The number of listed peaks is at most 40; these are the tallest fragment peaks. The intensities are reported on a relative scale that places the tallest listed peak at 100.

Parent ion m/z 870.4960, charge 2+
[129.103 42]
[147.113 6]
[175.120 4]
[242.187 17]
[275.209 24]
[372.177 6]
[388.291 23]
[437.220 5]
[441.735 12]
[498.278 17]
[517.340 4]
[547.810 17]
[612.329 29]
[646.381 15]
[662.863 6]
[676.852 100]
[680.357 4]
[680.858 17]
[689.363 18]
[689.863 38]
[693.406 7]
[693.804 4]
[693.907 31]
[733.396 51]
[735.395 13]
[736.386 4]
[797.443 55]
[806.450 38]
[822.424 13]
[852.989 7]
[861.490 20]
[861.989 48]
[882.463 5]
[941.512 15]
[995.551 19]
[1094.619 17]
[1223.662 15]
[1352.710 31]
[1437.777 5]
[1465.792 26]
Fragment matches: 147.113 y(1) +K, 275.209 y(2) +K, 388.291 y(3) +L, 517.340 y(4) +E, 646.381 y(5) +E, 735.395 b(6), 882.463 b(7) +F, 441.735 b(7)++, 995.551 b(8) +L, 498.278 b(8)++, 1094.619 b(9) +V, 547.810 b(9)++, 1223.662 b(10) +E, 612.329 b(10)++, 1352.710 b(11) +E, 676.852 b(11)++, 1465.792 b(12) +L, 733.396 b(12)++, 797.443 b(13)++ +K, 129.103 y(1)-H2O, 662.863 y(11)-H2O++, 861.490 precursor-H2O++, 861.989 precursor-NH3++, 242.187 LK internal, 372.177 EEL internal
Peptide: IQREAHFLVEELKK (prob. 0.99)
Chemical formula: C79H130N22O22
Calculated monoisotopic mass: 1738.9730 Da
Precursor error: +2.6 ppm
Intensity explained: 75%
Protein's organism: Mus musculus
Residues the ladder does not order: I1-H6

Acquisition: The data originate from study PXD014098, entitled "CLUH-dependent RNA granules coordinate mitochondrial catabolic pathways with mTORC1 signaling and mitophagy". Sample origin: Mus musculus. Digestion: trypsin. Instrument used: Q Exactive. Fragmentation used: HCD.